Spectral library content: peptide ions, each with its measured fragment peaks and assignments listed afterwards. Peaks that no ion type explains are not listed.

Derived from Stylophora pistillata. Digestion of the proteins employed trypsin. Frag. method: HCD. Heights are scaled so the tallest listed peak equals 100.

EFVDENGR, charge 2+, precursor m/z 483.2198
120.081[63] [immonium F]; 158.091[2] [y1-NH3]; 175.118[10] [y1]; 187.107[3] [int(VD-CO)]; 215.103[3] [int(VD)]
232.140[4] [y2]; 249.123[34] [a2]; 259.107[8] [b2-H2O]; 277.117[10] [b2]; 346.183[18] [y3]
358.174[4] [b3-H2O]; 457.213[3] [y4-H2O]; 475.227[33] [y4]; 572.241[7] [y5-H2O]; 590.252[100] [y5]
689.321[49] [y6]
Assignment confidence: 0.99

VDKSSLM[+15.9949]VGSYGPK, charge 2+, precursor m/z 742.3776
129.102[100] [y1-H2O]; 136.075[5] [immonium Y]; 147.113[9] [y1]; 187.107[5] [a2]; 226.155[5] [y2-H2O]
244.128[29] [int(DK)]; 244.164[14] [y2]; 301.186[20] [y3]; 325.187[8] [b3-H2O]; 343.199[10] [b3]
412.218[6] [b4-H2O]; 430.230[18] [b4]; 464.252[8] [y4]; 517.260[6] [b5]; 551.280[5] [y5]
603.331[19] [y12-CH4SO++]; 608.303[31] [y6]; 626.818[5] [y12-NH3++]; 630.346[8] [b6]; 635.328[44] [y12++]
692.842[20] [y13++]; 707.371[23] [y7]; 710.377[33] [parent-CH4SO++]; 713.380[6] [b7-CH4SO]; 733.369[14] [parent-H2O++]
790.409[21] [y8-CH4SO]; 854.407[24] [y8]; 903.491[12] [y9-CH4SO]; 967.489[14] [y9]; 990.525[26] [y10-CH4SO]
1054.521[33] [y10]; 1077.556[41] [y11-CH4SO]; 1123.543[8] [y11-H2O]; 1141.554[50] [y11]
Assignment confidence: 0.99

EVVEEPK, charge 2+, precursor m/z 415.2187
129.102[13] [y1-H2O]; 130.086[5] [y1-NH3]; 147.113[12] [y1]; 171.150[2] [int(VV-CO)]; 199.144[3] [int(VV)]
201.123[47] [a2]; 211.107[14] [b2-H2O]; 226.155[10] [y2-H2O]; 229.118[17] [b2]; 244.165[100] [y2]
259.092[2] [int(EE)]; 292.158[2] [y5-H2O++]; 301.162[20] [y5++]; 310.176[10] [b3-H2O]; 355.198[37] [y3-H2O]
358.161[3] [int(VEE)]; 373.207[9] [y3]; 484.240[25] [y4-H2O]; 502.251[64] [y4]; 601.319[77] [y5]
Assignment confidence: 0.99